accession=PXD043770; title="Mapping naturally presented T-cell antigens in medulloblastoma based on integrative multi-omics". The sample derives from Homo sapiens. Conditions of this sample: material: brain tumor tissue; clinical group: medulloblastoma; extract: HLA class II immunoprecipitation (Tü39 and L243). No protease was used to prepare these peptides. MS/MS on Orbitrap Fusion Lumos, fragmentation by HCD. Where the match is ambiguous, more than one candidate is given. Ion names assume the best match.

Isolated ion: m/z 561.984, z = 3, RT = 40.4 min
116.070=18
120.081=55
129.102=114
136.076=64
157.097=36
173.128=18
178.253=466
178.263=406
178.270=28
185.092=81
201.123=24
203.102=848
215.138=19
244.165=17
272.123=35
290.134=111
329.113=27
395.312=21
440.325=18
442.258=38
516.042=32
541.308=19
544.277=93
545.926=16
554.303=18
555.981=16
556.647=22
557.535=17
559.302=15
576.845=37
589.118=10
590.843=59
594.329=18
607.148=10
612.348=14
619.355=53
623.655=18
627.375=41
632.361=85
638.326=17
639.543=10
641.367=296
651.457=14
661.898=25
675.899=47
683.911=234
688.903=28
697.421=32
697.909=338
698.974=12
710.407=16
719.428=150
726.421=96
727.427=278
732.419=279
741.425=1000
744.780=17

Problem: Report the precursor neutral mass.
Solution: Using (m/z − 1.00728) × 3, the mass is 1682.930 Da.

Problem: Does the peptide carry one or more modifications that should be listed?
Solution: No, none.

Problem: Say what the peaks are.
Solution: y2+ +PS (203.102), y3+ +S (290.134), b2+ +TL (215.138), b7++ (442.258), b9++ +PT (541.308), b10++ +V (590.843), b11++ +T (641.367), b12++ +I (697.909), b13++ +S (741.425), y2-H2O+ (185.092), y3-H2O+ (272.123), b11-H2O++ (632.361), b12-H2O++ (688.903), b13-H2O++ (732.419), precursor-H2O+++ (555.981), int(TV-CO) (173.128), int(TV) (201.123)

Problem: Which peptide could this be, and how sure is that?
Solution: TLQRRVEPTVTISPS, near certain